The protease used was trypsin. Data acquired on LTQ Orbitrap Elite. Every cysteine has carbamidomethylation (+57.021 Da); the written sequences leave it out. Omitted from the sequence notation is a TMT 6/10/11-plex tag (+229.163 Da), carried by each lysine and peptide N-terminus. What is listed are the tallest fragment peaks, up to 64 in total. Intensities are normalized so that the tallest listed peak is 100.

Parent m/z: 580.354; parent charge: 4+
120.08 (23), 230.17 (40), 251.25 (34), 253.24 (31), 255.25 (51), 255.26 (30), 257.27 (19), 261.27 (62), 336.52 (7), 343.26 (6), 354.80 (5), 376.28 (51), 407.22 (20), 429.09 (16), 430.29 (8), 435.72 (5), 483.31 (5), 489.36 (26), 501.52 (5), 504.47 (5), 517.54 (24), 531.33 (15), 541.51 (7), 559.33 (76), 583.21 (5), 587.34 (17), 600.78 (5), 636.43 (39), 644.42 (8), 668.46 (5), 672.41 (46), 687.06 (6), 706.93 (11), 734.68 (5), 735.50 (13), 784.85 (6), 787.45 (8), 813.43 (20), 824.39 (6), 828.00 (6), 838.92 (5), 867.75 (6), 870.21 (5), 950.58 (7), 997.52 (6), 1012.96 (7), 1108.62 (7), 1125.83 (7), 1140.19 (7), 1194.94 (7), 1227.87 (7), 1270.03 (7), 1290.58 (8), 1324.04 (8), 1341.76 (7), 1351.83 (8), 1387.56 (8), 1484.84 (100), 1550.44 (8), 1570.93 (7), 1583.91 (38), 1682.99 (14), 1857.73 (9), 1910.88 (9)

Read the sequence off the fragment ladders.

For the precursor at m/z 580.354 in charge state 4+, the neutral mass is 2317.387 Da.

y ions read from the C-terminal end; the starting point is water plus a proton (19.018):
y1 376.28: +357.26 = K(+229.16)
y2 489.36: +113.08 = L/I
y3 636.43: +147.07 = F
y4 735.50: +99.07 = V
Last y ion to MH+: 1582.89 = a gap of unknown composition

Stepping through the b ions from the N-terminus, beginning from a proton (1.007):
b1 343.26: +342.25 = L/I with the terminal +229.16
b2 430.29: +87.03 = S
b3 559.33: +129.04 = E
b4 672.41: +113.08 = L/I
b ion 1484.84: +812.43 = a gap of unknown composition
b ion 1583.91: +99.07 = V
b ion 1682.99: +99.08 = V
From the final b ion to the full peptide (MH+, water subtracted): 617.39 = a gap of unknown composition

Sequence with mass gaps: LSEL[gap 812.43]VVFLK. Any L could be I.

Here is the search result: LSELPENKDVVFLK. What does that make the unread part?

PENK(+229.16)D weighs 812.423, for the gap of 812.43.
Peptide mass: 2317.387 Da (calculated).

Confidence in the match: 99%
Assigned peaks: {"F immonium": 120.08, "tag ion": 230.17, "b1": 343.26, "y1": 376.28, "b2": 430.29, "y2": 489.36, "a3": 531.33, "b3": 559.33, "internal NKD": 587.34, "y3": 636.43, "a4": 644.42, "b4": 672.41, "y4": 735.50, "internal PENKD": 813.43, "b9": 1484.84, "b10": 1583.91, "b11": 1682.99}